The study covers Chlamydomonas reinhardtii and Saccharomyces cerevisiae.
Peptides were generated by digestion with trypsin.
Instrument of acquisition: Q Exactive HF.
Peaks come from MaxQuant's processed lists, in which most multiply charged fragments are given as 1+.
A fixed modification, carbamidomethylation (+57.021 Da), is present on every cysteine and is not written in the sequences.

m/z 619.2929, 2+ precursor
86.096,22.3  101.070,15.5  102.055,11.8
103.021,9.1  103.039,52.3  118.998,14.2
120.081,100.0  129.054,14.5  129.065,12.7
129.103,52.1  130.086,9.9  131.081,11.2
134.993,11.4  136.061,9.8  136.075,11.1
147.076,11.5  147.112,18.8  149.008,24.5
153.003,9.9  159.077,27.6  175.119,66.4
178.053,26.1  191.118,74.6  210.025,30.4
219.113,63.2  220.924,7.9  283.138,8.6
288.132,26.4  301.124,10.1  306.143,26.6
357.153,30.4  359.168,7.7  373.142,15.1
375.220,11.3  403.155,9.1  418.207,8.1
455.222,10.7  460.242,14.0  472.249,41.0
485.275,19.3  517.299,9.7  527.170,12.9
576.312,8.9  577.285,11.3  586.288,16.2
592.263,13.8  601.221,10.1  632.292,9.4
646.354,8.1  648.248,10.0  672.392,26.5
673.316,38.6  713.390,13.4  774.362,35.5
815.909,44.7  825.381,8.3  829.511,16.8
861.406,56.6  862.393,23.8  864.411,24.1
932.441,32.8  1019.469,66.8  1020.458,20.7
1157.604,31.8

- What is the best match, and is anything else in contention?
  1. FASASTSNPAER 99%

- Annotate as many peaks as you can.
  102.055 → imm E
120.081 → imm F
131.081 → internal-AS-CO
159.077 → internal-AS
175.119 → y1
191.118 → a2
219.113 → b2
283.138 → internal-NPA
288.132 → b3-H2O
306.143 → b3
359.168 → b4-H2O
455.222 → y4-NH3
472.249 → y4
586.288 → y5
673.316 → y6
774.362 → y7
861.406 → y8
932.441 → y9
1019.469 → y10